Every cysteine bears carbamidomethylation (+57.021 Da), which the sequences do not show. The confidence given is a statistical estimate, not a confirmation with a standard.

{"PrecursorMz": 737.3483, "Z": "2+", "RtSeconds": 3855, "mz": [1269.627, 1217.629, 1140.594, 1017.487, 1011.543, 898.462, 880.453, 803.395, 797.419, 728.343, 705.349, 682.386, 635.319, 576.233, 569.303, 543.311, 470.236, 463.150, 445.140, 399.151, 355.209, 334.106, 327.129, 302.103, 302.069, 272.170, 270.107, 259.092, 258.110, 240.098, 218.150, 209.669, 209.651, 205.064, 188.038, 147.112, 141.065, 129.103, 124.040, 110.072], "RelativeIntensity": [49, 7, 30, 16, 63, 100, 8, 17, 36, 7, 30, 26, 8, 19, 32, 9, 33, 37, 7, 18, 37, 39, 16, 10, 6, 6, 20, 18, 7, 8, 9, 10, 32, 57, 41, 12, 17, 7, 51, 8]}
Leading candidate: GM[Oxidation]EELTDIVDHAK [99%]
PTMs: oxidation on M2
Molecular formula: C61H100N16O24S
Error: +0.2 ppm
Matched intensity: 75%
Protein match: NADH dehydrogenase [ubiquinone] 1 alpha subcomplex subunit 6 (At3g12260, Q9LHI0)
Position in protein: 82-94
Measured neutral mass: 1472.682 Da
Peak labels:
mz,ion
147.112,y1+
218.150,y2+
355.209,y3+
470.236,y4+
569.303,y5+
682.386,y6+
797.419,y7+
898.462,y8+
1011.543,y9+
1140.594,y10+
1269.627,y11+
635.319,y11++
205.064,b2+
334.106,b3+
463.150,b4+
576.233,b5+
129.103,y1-H2O+
880.453,y8-H2O+
141.065,b2-CH4SO+
270.107,b3-CH4SO+
399.151,b4-CH4SO+
445.140,b4-H2O+
705.349,p-CH4SO++
728.343,p-H2O++
259.092,internal-EE
110.072,imm H

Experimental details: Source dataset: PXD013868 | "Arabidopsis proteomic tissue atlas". The sample was obtained from Arabidopsis thaliana. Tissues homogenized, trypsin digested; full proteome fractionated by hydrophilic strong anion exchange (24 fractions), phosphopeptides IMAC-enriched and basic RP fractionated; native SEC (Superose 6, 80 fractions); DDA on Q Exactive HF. Recorded for this sample: strain: Columbia-0; genotype: wild type. Protease used: trypsin. The peptide ions were fragmented by HCD; the mass spectrometer was Q Exactive HF.